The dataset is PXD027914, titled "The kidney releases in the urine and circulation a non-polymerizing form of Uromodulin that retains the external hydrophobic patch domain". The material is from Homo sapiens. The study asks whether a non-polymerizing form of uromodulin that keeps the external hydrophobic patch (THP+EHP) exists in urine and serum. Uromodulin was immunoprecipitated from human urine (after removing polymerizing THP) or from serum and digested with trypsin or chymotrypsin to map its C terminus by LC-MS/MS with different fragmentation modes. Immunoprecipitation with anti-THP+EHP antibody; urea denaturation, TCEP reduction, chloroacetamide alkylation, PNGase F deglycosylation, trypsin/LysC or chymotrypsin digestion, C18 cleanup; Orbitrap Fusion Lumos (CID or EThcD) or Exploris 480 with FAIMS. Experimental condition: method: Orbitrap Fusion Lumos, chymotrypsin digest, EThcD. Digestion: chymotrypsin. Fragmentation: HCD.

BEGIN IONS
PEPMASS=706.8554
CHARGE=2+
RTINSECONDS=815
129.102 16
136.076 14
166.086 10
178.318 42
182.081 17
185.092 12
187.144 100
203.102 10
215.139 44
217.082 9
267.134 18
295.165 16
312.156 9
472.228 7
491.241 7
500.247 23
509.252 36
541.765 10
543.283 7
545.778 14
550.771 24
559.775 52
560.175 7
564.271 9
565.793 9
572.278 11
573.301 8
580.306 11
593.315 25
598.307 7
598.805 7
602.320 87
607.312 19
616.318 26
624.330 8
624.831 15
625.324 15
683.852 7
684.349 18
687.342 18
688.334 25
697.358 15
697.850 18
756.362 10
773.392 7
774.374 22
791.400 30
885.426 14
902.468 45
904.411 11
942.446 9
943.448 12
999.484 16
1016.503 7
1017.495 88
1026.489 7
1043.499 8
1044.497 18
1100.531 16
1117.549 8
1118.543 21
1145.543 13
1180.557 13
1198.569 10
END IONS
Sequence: TISRDDSKNTLY, probability 0.99
PTMs: none
Precursor error: +1.4 ppm
Intensity explained: 45%
Bonds covered: 5 of 11
Protein match: Immunoglobulin heavy variable 3-15 (IGHV3-15, A0A0B4J1V0)
Order taken from the database: T1-I2, S3-D5, D6-N9
Ions assigned:
a_2: 187.144
b_9: 1017.495
b_10^2: 559.775
b_2: 215.139
b_9^2: 509.252
b_11^2: 616.318
b_10-H2O^2: 550.771
b_9-H2O^2: 500.247
b_10: 1118.543
b_11-H2O^2: 607.312
precursor-H2O^2: 697.850
y_1: 182.081
b_9-H2O: 999.484
y_2: 295.165
b_10-H2O: 1100.531
Y immonium: 136.076
y_10-H2O: 1180.557
y_10: 1198.569
b_5: 573.301